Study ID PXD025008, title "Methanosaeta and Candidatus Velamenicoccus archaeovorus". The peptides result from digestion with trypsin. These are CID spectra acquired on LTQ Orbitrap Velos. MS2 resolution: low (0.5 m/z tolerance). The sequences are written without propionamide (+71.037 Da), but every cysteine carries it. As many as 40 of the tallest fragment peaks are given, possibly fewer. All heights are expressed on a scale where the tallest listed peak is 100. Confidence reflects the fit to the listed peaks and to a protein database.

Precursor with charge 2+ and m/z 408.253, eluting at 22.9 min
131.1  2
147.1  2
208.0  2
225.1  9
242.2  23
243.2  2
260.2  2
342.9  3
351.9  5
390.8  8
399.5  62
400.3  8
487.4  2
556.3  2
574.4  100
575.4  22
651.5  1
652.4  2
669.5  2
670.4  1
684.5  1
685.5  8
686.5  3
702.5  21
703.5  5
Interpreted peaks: y5 574.4 | p-H2O^2+ 399.5 | b2 242.2 | y5 isotope 575.4 | y6 702.5 | b2-NH3 225.1 | y6-NH3 685.5 | y6^2+ 351.9 | y6 isotope 703.5 | y6-H2O^2+ 342.9 | y6-NH3 isotope 686.5 | b5 556.3 | y4 487.4 | b6 669.5 | y1 147.1 | y2 260.2 | b6-NH3 652.4 | y6-H2O 684.5 | b6 isotope 670.4
Plausible peptides:
1. IQSNLLK 0.99
PTMs: none; Elemental formula: C36H66N10O11; Theoretical neutral mass: 814.4913 Da; Explained intensity: 92%; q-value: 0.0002; Neutral mass: 814.491 Da